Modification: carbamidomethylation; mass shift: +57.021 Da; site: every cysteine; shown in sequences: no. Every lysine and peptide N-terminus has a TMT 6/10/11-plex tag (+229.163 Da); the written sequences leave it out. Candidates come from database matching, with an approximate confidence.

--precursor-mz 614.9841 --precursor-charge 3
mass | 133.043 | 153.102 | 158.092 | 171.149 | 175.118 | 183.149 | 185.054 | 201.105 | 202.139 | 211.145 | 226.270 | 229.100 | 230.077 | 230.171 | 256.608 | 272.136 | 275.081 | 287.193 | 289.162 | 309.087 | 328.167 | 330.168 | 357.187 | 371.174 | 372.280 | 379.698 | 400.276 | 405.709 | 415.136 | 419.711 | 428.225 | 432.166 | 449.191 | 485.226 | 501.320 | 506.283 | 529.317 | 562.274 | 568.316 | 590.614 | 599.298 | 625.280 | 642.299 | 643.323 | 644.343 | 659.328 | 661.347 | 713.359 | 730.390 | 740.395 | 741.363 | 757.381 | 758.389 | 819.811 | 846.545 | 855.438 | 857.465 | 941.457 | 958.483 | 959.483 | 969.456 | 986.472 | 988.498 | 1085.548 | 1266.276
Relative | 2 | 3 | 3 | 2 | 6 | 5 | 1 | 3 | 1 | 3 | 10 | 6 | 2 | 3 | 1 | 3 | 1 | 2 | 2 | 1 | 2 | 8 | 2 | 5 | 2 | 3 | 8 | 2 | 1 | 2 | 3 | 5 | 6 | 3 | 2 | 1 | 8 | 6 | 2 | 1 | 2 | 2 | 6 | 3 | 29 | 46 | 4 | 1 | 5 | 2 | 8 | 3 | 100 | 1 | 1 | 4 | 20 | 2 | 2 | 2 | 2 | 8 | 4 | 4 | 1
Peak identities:
* 175.118 = y1
* 289.162 = y2
* 449.191 = y3
* 562.274 = y4
* 659.328 = y5
* 330.168 = y5²⁺
* 379.698 = y6²⁺
* 857.465 = y7
* 988.498 = y8
* 287.193 = b1
* 400.276 = b2
* 529.317 = b3
* 644.343 = b4
* 758.389 = b5
* 855.438 = b6
* 986.472 = b7
* 1085.548 = b8
* 158.092 = y1-NH3
* 272.136 = y2-NH3
* 432.166 = y3-NH3
* 642.299 = y5-NH3
* 741.363 = b5-NH3
* 969.456 = b7-NH3
* 372.280 = a2
* 501.320 = a3
* 730.390 = a5
* 958.483 = a7
* 183.149 = int(PL-CO)
* 201.105 = int(PM-CO)
* 211.145 = int(PL)
* 229.100 = int(PM)
* 230.077 = int(DN)
* 275.081 = int(CN)
* 328.167 = int(PMV)
* 371.174 = int(PLC)
* 133.043 = imm. C(cam)
* 230.171 = cleaved tag
* 959.483 = a7 isotope
Rank 1: GIEDNPMVVPLCNR
How sure: firm, 99%
Not ruled out: none in contention
Formula: C75[13C]4H132N21[15N]O24S2 | Calculated monoisotopic mass: 1841.9331 Da | Cleavages seen: 13 of 13 | Taxon: Homo sapiens | Order not shown by the fragments: none

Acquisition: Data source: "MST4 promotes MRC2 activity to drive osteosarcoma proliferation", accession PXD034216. The analysed material came from Homo sapiens. Conditions of this sample: strain: SaOS-2; material: osteosarcoma cells; tmt mix: MST4 overexpression and empty vector control, three replicates each. For digestion, trypsin was used. Mass spectrometer: Orbitrap Fusion. Fragmentation method: HCD.